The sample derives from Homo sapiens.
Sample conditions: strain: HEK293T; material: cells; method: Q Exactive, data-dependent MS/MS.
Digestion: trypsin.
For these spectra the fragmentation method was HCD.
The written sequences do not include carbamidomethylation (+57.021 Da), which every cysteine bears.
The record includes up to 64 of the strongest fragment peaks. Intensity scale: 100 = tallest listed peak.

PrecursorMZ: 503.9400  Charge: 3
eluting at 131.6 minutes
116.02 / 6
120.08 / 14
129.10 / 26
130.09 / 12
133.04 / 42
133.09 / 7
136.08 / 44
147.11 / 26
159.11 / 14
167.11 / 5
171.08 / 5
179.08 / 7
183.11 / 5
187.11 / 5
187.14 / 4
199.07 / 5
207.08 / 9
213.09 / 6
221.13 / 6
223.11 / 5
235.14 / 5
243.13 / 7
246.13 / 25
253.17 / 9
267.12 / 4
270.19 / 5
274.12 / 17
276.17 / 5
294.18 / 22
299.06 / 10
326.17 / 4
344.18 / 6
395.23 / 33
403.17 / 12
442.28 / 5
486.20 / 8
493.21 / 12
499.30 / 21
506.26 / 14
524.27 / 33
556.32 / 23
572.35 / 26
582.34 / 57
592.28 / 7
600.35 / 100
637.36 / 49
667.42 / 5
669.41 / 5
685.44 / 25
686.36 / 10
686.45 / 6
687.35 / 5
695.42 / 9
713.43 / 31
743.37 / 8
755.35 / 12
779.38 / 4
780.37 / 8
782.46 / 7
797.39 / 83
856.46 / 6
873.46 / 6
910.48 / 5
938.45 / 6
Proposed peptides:
  LRTAGTICLETFK (prob. 90%)
Modifications: only the fixed ones
Calculated mass: 1508.8021 Da
Explained intensity: 72%
Backbone bonds with an ion: 10 of 12
Order not fixed by the main ion series: L1-R2, T3-A4
Fragment ions: {"600.35": "b6", "797.39": "y6", "582.34": "b6-18", "637.36": "y5", "133.04": "C(cam) immonium", "524.27": "y4", "395.23": "y3", "713.43": "b7", "147.11": "y1", "129.10": "y1-18", "572.35": "a6", "685.44": "a7", "246.13": "int. IC-28", "294.18": "y2", "499.30": "b5", "274.12": "int. IC", "506.26": "y8(2+)", "120.08": "F immonium", "130.09": "y1-17", "403.17": "int. CLE", "253.17": "b2-17", "695.42": "b7-18", "243.13": "int. LE", "344.18": "int. LET", "873.46": "b8", "442.28": "b4", "910.48": "y7", "270.19": "b2", "276.17": "y2-18", "779.38": "y6-18", "326.17": "int. LET-18"}